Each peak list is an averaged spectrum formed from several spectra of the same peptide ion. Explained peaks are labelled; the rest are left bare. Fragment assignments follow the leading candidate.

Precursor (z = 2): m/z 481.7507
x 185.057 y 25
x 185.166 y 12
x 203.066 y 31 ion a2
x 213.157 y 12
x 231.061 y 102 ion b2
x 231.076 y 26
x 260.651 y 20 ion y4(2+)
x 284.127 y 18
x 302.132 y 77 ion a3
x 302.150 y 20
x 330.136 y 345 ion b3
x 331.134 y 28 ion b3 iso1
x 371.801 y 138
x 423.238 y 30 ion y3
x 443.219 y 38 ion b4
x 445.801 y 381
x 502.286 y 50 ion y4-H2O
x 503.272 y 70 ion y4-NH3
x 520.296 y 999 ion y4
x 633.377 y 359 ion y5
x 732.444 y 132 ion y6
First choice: DDVIPTFR
How sure: confident
Formula: C43H67N11O14
Calculated mass: 961.4869 Da
Explained intensity: 78%
Bonds covered: 4 of 7
Residues the ladder does not order: T6-R8

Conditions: Sample organism: Zea mays. Fragmentation was carried out by CID.